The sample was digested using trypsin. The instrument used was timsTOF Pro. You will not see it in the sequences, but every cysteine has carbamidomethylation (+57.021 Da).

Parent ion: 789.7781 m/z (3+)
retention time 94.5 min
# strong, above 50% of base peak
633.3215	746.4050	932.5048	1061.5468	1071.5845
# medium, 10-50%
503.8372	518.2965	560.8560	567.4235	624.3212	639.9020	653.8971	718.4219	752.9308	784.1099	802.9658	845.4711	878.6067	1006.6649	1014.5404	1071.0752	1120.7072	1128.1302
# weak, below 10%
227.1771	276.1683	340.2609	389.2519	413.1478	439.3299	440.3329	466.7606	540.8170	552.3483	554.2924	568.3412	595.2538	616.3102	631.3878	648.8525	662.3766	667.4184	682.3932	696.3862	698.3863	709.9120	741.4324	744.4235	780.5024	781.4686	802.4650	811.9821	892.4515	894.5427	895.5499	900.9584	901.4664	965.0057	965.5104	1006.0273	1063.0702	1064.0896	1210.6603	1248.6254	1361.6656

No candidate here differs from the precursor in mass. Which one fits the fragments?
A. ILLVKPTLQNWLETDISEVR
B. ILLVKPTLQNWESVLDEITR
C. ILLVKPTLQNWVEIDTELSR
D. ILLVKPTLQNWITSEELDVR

Option B. Ion matches (b and y): 17 for A, 26 for B, 17 for C and 17 for D.

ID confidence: confident
Ions assigned:
b2 227.1771
y2 276.1683
b3 340.2609
y3 389.2519
b4 439.3299
y8++ 466.7606
b9++ 503.8372
y4 518.2965
b10-NH3++ 552.3483
internal PTLQN 554.2924
b10++ 560.8560
b5 567.4235
y10++ 624.3212
y5 633.3215
b11++ 653.8971
b12-NH3++ 709.9120
b12++ 718.4219
y6 746.4050
b13-H2O++ 752.9308
prec-NH3+++ 784.1099
b14-H2O++ 802.4650
b14-NH3++ 802.9658
y7 845.4711
b8 878.6067
y15-NH3++ 892.4515
y15++ 900.9584
y15++ isotope 901.4664
y8 932.5048
y16++ 965.0057
y16++ isotope 965.5104
y17-NH3++ 1006.0273
b9 1006.6649
y17++ 1014.5404
y9 1061.5468
y18++ 1071.0752
y18++ isotope 1071.5845
b10 1120.7072
y11 1361.6656